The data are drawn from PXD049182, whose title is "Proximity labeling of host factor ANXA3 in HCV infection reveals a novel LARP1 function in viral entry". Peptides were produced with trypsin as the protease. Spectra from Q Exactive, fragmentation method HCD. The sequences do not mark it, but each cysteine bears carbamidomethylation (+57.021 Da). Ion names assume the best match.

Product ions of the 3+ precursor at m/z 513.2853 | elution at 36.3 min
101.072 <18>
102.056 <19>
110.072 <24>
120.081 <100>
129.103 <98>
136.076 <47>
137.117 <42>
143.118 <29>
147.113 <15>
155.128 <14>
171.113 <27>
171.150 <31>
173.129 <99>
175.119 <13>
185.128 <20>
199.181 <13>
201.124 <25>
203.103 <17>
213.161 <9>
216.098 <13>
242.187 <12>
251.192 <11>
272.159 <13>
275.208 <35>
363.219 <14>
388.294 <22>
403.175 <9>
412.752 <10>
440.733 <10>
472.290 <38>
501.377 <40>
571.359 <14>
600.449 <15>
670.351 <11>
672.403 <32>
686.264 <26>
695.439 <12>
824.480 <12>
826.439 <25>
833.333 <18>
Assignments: {"imm. Q": 101.072, "imm. E": 102.056, "imm. H": 110.072, "imm. Y": 136.076, "a2": 171.150, "y1": 185.128, "y7(2+)": 412.752, "y11(2+)": 670.351, "y6": 695.439, "y7": 824.480}
Leading candidate: VVSQYHELVVQAR(+10)
Est. probability: 45%
Not ruled out: something else, probability 55%